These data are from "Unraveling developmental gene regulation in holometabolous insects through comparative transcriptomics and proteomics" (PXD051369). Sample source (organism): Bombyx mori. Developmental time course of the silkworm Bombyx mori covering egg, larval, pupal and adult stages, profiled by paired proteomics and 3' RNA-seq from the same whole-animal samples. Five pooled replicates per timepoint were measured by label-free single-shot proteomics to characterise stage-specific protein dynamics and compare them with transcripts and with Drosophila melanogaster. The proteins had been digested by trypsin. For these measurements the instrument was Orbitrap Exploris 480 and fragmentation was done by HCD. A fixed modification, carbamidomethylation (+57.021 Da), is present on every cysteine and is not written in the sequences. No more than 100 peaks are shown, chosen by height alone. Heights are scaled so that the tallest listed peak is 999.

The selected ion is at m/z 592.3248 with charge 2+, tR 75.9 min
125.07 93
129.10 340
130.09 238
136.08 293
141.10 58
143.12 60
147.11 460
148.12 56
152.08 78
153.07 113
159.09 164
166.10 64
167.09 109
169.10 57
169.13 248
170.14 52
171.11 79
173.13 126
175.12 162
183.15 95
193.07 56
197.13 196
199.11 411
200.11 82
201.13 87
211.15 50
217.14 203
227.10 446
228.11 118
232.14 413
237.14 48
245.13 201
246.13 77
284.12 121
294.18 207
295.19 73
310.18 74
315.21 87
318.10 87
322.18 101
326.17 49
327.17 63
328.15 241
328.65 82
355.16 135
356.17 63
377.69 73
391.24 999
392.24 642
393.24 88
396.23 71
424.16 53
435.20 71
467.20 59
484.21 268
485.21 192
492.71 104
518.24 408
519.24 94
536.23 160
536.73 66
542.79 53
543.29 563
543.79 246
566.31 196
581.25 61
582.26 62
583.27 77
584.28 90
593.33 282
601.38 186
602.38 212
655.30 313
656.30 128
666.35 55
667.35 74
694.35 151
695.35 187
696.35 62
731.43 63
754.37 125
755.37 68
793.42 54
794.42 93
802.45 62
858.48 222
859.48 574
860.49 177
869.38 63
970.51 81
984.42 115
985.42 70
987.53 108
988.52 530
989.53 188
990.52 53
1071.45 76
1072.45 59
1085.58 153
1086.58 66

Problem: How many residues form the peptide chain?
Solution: The peptide is 11 residues long.

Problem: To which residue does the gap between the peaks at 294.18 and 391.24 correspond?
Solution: Spacing 97.06 -> proline (P), residue mass 97.05.

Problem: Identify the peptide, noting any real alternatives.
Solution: VPEGAEPIPFK (confidence 99%)

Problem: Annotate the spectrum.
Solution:
129.10 → y1-H2O
130.09 → y1-NH3
147.11 → y1
148.12 → y1 M+1
169.13 → a2
170.14 → a2 M+1
197.13 → b2
284.12 → internal PEG
294.18 → y2
295.19 → y2 M+1
326.17 → b3
355.16 → internal PEGA
356.17 → internal PEGA M+1
391.24 → y3
484.21 → internal PEGAE
542.79 → y10²⁺
583.27 → b6
601.38 → y5
793.42 → b8
858.48 → y8
987.53 → y9

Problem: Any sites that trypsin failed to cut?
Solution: No site was missed.

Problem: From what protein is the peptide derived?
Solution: Gelsolin-like domain-containing protein (A0A8R1WEF7), residues 334 to 344.